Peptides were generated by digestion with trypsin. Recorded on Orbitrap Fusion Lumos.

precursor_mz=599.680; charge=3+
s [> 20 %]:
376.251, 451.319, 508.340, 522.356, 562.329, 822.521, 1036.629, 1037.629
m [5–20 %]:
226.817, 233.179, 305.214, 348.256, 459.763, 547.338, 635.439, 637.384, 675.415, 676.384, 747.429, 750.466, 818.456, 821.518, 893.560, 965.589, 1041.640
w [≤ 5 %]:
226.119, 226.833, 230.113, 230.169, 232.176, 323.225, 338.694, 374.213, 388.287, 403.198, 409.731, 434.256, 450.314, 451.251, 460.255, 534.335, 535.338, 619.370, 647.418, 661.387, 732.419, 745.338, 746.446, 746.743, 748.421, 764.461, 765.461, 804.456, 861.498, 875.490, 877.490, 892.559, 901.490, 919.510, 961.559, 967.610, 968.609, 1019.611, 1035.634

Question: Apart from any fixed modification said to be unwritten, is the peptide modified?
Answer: Yes, namely a TMTpro tag on the N-terminus, deamidation on Q1 and a TMTpro tag on K11.

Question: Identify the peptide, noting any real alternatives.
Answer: (tmtpro)-Q(deam)LEAATQLEGK(tmtpro)
Posterior probability: 99%

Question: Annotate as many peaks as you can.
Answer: 451.319 y1, 508.340 y2, 818.456 b5, 637.384 y3, 305.214 whole tag, 676.384 b3, 750.466 y4, 547.338 b2, 901.490 b6-H2O, 434.256 b1, 619.370 y3-H2O, 919.510 b6, 861.498 y5-NH3, 961.559 y6-H2O

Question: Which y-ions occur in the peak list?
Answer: y1, y2, y3 and y4.

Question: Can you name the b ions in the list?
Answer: b1, b2, b3, b5 and b6.